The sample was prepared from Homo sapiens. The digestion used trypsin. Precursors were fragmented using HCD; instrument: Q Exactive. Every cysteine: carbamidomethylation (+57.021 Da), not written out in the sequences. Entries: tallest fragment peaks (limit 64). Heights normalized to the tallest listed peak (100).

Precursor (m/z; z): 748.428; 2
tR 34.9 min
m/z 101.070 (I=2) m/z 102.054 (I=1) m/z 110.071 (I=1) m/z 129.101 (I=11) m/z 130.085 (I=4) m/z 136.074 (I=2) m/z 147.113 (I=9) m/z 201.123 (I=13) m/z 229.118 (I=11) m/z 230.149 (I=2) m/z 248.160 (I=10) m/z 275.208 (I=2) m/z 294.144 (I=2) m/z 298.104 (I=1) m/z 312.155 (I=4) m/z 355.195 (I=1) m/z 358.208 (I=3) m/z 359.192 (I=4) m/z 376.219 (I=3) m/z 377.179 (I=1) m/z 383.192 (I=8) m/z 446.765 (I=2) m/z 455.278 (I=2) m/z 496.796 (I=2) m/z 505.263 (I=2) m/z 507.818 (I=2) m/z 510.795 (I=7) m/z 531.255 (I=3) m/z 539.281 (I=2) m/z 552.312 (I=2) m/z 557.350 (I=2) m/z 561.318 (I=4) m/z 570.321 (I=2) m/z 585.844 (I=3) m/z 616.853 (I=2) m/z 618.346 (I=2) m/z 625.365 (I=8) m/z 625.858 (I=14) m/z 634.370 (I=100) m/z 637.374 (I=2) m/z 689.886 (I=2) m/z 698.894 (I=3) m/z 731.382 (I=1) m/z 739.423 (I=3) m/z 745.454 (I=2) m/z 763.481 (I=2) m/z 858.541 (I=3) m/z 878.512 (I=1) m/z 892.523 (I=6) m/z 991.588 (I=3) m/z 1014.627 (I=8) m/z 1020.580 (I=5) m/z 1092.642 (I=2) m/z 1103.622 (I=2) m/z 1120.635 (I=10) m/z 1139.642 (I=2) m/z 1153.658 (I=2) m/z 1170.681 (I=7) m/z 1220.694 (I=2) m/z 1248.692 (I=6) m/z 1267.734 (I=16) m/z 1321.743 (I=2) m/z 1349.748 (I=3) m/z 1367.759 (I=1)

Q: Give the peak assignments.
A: immonium Q (101.070) | immonium E (102.054) | y1-H2O (129.101) | y1-NH3 (130.085) | y1 (147.113) | a2 (201.123) | b2 (229.118) | y2-H2O (230.149) | y2 (248.160) | y3-H2O (358.208) | y3-NH3 (359.192) | y3 (376.219) | y4 (505.263) | b10-NH3^2 (552.312) | y10^2 (585.844) | y5 (618.346) | y11-H2O^2 (625.365) | y11-NH3^2 (625.858) | y11^2 (634.370) | y12-H2O^2 (689.886) | y12^2 (698.894) | prec-H2O^2 (739.423) | b8 (878.512) | b9 (991.588) | a10 (1092.642) | b10 (1120.635) | y10-NH3 (1153.658) | y10 (1170.681) | a11 (1220.694) | b11 (1248.692) | y11 (1267.734) | a12 (1321.743) | b12 (1349.748)

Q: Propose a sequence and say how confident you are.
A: VEPPLRSVLEQTK
ID confidence: almost certain
Other contenders: n/a

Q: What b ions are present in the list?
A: b2, b8, b9, b10, b11 and b12.

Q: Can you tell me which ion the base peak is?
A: m/z 634.370 represents y11^2, namely the last 11 residues (PPLRSVLEQTK), charge 2+.

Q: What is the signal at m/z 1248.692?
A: It is b11 at m/z 1248.692: the first 11 residues (VEPPLRSVLEQ), charge 1+.

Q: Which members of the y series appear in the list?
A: y1, y2, y3, y4, y5, y10, y11 and y12.